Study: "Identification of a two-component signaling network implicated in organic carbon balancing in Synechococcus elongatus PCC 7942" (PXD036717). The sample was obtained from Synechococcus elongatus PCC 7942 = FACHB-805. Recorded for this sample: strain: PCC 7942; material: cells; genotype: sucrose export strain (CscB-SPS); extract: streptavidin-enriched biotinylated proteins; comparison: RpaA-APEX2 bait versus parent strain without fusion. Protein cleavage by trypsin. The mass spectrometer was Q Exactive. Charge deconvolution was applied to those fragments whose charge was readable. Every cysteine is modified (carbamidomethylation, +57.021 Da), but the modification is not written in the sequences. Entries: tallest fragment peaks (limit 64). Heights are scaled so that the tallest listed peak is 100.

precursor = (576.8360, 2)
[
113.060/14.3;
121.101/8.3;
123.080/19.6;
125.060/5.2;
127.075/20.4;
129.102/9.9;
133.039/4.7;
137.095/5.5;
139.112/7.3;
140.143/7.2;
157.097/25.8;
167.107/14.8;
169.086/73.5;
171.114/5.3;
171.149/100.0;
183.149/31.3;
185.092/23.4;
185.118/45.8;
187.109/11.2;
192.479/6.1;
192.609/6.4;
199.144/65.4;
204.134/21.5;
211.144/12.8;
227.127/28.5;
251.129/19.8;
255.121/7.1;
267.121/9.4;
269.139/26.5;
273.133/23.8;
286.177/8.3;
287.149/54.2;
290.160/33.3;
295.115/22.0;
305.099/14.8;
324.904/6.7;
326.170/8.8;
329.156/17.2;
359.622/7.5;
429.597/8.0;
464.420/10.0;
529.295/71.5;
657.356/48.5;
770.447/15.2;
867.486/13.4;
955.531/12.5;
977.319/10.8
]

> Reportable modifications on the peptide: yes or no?
No, none.

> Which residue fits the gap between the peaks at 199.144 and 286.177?
That is a gap of 87.033, so it matches serine (S) (residue mass 87.032).

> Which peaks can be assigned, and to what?
- 204.134: y2 +GK
- 529.295: y5 +PLD
- 657.356: y7 +GA
- 770.447: y8 +L
- 867.486: y9 +P
- 199.144: b2 +VV
- 286.177: b3 +S
- 129.102: y1-H2O
- 187.109: y2-NH3
- 171.149: a2
- 326.170: int. PLD

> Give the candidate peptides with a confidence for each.
- VVSPLGAPLDGK | 0.99